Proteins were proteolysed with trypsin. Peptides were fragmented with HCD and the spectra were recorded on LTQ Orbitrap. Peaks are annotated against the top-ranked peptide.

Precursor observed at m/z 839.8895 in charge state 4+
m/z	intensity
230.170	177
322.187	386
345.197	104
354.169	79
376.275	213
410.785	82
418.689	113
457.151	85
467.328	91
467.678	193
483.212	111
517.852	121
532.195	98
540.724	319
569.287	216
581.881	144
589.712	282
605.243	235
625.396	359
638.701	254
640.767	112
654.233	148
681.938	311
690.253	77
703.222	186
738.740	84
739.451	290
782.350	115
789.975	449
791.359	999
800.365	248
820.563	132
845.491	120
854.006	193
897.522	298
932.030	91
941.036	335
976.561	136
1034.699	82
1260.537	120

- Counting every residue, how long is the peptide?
  Length: 23 residues.

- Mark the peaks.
  tag ion = 230.17, b1 = 345.20, y1 = 376.28, y3^2+ = 410.79, y4^2+ = 467.33, b6-98^2+ = 467.68, y5^2+ = 517.85, b7-98^2+ = 532.20, b3 = 569.29, y6^2+ = 581.88, b8-98^2+ = 589.71, y7^2+ = 625.40, b8^2+ = 638.70, b9-98^2+ = 654.23, y8^2+ = 681.94, b9^2+ = 703.22, b10^2+ = 738.74, y9^2+ = 739.45, y10^2+ = 789.98, y3 = 820.56, y11-17^2+ = 845.49, y11^2+ = 854.01, y12^2+ = 897.52, y13-18^2+ = 932.03, y13^2+ = 941.04, y14^2+ = 976.56, y5 = 1034.70

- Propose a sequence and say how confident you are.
  [TMT6plex]-DSHS[Phospho]S[Phospho]EEDEASSQTDLSQTISK[TMT6plex]K[TMT6plex]
Certainty: 90%
Other contenders: [TMT6plex]-DS[Phospho]HS[Phospho]SEEDEASSQTDLSQTISK[TMT6plex]K[TMT6plex], 5%
Localization is not certain.

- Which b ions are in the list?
  b1, b3, b8, b9 and b10.

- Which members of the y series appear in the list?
  y1, y3, y4, y5, y6, y7, y8, y9, y10, y11, y12, y13 and y14.

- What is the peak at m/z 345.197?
  m/z 345.197 is b1: the first residue (D), charge 1+.

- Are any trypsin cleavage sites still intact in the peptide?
  1, on the C-terminal side of K22.